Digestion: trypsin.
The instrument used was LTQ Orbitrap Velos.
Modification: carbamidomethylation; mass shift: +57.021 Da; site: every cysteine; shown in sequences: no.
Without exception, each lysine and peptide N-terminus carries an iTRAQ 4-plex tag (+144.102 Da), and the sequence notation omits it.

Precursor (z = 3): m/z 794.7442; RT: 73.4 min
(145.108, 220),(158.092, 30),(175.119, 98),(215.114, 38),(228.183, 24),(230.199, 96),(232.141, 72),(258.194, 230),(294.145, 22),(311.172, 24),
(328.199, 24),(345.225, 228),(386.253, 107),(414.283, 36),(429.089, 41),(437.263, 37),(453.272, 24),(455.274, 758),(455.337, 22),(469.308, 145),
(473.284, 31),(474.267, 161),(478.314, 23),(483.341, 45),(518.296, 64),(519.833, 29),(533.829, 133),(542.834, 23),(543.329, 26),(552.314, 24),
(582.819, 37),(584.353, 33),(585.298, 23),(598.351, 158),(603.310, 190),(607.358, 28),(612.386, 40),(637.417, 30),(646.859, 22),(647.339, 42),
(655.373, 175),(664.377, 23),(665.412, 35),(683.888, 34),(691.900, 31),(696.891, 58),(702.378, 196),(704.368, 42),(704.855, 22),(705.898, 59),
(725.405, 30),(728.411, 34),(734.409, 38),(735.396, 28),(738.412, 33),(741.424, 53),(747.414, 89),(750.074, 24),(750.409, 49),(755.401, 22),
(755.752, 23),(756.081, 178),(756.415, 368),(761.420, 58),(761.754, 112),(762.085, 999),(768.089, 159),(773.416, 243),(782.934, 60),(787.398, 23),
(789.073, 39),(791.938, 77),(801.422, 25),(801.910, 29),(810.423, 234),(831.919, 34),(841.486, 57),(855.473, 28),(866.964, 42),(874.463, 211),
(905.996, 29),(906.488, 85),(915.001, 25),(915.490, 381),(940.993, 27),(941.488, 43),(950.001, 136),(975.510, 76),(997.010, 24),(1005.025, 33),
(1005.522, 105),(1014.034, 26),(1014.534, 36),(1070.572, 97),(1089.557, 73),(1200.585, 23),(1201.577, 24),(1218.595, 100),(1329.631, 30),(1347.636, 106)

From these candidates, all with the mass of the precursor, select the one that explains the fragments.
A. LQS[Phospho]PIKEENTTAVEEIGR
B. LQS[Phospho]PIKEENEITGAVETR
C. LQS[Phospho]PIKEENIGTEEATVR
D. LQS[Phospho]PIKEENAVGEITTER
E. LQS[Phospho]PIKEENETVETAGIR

A: LQS[Phospho]PIKEENTTAVEEIGR. Matched b and y ions stand at 20 for A, 14 for B, 14 for C, 14 for D and 15 for E.

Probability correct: 0.99
Assignments: 762.085: prec-H3PO4+++; 455.274: b3-H3PO4; 915.490: y15++; 773.416: y7; 810.423: y13++; 258.194: b1; 345.225: y3; 145.108: tag ion; 874.463: y8; 702.378: y6; 603.310: y5; 655.373: b9-H3PO4++; 474.267: y4; 598.351: b8-H3PO4++; 469.308: b6-H3PO4++; 950.001: y16-H3PO4++; 533.829: b7-H3PO4++; 386.253: b2; 1347.636: y12; 1218.595: y11; 175.119: y1; 230.199: a1; 906.488: y15-H2O++; 791.938: b12-H3PO4++; 975.510: y9; 1089.557: y10; 232.141: y2; 518.296: b6++; 705.898: b10-H3PO4++; 741.424: internal PIKEE; 483.341: internal PIK; 647.339: b8++; 866.964: y14++; 612.386: internal PIKE; 789.073: prec-NH3+++; 215.114: y2-NH3; 582.819: b7++; 1014.534: y17-H3PO4++ M+1; 665.412: b5-H3PO4; 831.919: b12-H2O++; 158.092: y1-NH3; 1329.631: y12-H2O; 905.996: b14-H3PO4++; 801.910: y13-NH3++; 855.473: internal PIKEEN; 1014.034: y17-H3PO4++; 801.422: y13-H2O++; 1201.577: y11-NH3; 328.199: y3-NH3; 585.298: y5-H2O; 1200.585: y11-H2O; 755.401: y7-H2O